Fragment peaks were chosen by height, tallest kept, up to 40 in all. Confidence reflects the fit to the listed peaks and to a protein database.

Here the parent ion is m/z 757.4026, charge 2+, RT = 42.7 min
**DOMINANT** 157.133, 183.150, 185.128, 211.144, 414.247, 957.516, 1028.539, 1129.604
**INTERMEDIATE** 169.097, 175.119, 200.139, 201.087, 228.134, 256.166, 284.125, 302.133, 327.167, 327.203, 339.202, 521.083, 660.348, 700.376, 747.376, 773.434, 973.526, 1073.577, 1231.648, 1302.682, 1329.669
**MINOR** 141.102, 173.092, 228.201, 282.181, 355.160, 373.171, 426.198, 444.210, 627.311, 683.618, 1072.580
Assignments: 175.119 = y1; 414.247 = y4; 747.376 = y7; 957.516 = y9; 1028.539 = y10; 1129.604 = y11; 1329.669 = y13; 185.128 = b2; 256.166 = b3; 157.133 = a2; 141.102 = int. AP-CO; 169.097 = int. AP; 173.092 = int. TA; 183.150 = int. PI-CO; 201.087 = int. AE; 211.144 = int. PI; 282.181 = int. API; 284.125 = int. DAP; 302.133 = int. AET; 355.160 = int. ADAP; 373.171 = int. AETA
Call: AIAETAPIFADAPAR
Match confidence: high
Chemical formula: C68H108N18O21; Calculated monoisotopic mass: 1512.7936 Da; Error: -2.0 ppm; Intensity explained: 73%; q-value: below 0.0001; Protein: Family 67 glycosyl hydrolase protein (CCNA_00578, A0A0H3C783); Position in protein: 34-48; Species: Caulobacter vibrioides; Neutral mass: 1512.791 Da

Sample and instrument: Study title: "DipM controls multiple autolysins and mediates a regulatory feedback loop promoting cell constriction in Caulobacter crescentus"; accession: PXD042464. The biological source of the sample is Caulobacter vibrioides. The sample: strain: NA1000 derivative; material: cells; extract: anti-FLAG co-immunoprecipitation after formaldehyde crosslinking. Cleaved with trypsin. The peptide ions were fragmented by HCD; the mass spectrometer was Q Exactive Plus.